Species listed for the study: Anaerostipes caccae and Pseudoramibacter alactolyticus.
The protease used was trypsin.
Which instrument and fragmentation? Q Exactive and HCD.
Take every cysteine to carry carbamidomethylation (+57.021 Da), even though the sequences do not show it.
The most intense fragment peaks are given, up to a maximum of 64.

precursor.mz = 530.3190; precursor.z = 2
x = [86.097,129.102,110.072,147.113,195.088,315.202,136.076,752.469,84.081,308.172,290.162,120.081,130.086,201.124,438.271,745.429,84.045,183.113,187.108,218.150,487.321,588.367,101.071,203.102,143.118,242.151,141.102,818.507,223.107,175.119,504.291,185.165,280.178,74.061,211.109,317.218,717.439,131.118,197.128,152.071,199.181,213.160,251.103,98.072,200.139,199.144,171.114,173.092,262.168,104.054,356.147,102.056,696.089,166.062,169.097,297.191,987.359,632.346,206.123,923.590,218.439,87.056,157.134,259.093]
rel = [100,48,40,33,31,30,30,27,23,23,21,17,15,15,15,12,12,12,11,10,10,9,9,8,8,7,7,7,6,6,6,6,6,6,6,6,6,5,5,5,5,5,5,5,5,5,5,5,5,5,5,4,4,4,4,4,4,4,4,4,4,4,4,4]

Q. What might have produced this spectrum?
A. HGIPVLQPAK
Posterior probability: 99%

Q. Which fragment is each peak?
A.
- 147.113: y1
- 218.150: y2
- 315.202: y3
- 752.469: y7
- 195.088: b2
- 308.172: b3
- 504.291: b5
- 745.429: b7
- 129.102: y1-H2O
- 130.086: y1-NH3
- 200.139: y2-H2O
- 201.124: y2-NH3
- 297.191: y3-H2O
- 290.162: b3-H2O
- 280.178: a3
- 717.439: a7
- 141.102: internal PA-CO
- 143.118: internal GI-CO
- 169.097: internal PA
- 171.114: internal GI
- 185.165: internal VL-CO
- 197.128: internal PV
- 213.160: internal VL
- 242.151: internal LQ
- 438.271: internal PVLQ
- 84.045: Imm-Q-NH3
- 84.081: Imm-K-NH3
- 86.097: Imm-L/I
- 101.071: Imm-Q
- 110.072: Imm-H

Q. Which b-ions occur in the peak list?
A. b2, b3, b5 and b7.

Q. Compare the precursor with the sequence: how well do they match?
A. The calculated m/z equals 530.3191; accordingly, the error equals -0.2 ppm.

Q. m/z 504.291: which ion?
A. m/z 504.291 is b5: the first 5 residues (HGIPV), charge 1+.

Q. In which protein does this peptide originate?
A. Methionyl-tRNA formyltransferase (fmt, B0MGA1, Anaerostipes caccae), residues 65 to 74.